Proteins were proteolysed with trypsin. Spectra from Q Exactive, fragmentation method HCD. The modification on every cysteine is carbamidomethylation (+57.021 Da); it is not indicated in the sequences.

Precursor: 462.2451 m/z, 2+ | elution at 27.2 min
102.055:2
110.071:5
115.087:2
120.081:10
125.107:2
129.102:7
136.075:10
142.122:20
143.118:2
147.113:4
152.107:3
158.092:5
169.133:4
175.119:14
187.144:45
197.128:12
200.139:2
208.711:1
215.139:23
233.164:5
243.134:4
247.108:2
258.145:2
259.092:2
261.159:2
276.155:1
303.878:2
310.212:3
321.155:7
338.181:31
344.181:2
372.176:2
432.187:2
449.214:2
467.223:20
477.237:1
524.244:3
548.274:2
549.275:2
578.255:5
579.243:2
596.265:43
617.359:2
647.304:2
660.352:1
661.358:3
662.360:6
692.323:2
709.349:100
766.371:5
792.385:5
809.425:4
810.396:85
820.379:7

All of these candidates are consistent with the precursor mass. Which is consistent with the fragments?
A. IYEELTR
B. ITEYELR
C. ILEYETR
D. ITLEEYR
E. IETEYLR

ITLEEYR, listed as D. Tally of matched b and y ions: 2 for A, 5 for B, 2 for C, 7 for D and 4 for E.

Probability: 0.99
Ions assigned: y1 at 175.119, y2 at 338.181, y3 at 467.223, y4 at 596.265, y5 at 709.349, y6 at 810.396, b2 at 215.139, y1-NH3 at 158.092, y2-NH3 at 321.155, y3-H2O at 449.214, y4-H2O at 578.255, y4-NH3 at 579.243, y5-NH3 at 692.323, y6-H2O at 792.385, b2-H2O at 197.128, b3-H2O at 310.212, a2 at 187.144, internal LE at 243.134, internal EE at 259.092, internal TLE at 344.181, internal LEE at 372.176, immonium E at 102.055, immonium Y at 136.075